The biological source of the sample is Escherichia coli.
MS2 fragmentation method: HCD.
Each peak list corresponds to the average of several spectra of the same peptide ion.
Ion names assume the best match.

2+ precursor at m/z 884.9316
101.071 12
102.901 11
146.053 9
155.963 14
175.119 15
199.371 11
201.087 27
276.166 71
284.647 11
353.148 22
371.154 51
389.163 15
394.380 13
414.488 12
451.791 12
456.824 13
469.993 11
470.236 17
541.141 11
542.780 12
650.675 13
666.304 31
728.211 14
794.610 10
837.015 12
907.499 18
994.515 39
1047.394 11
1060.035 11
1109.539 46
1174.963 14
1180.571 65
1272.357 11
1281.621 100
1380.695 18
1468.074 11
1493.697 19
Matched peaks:
mz,ion
175.12,y1 +R
276.17,y2 +T
666.30,y6
907.50,y8 +KL
994.52,y9 +S
1109.54,y10 +D
1180.57,y11 +A
1281.62,y12 +T
1380.70,y13 +V
201.09,b2 +AE
389.16,b4 +ST
1493.70,b15
371.15,b4-H2O
Assignment: AESTVTADSKLTSSDTR
Probability correct: 0.99
Lower-ranked matches: none
Mods: none | Intensity explained: 64% | Cleavages seen: 10 of 16 | Protein: Alpha-ketoglutarate permease (kgtP, P0AEX3) | Residues: 2-18 | Organism: Escherichia coli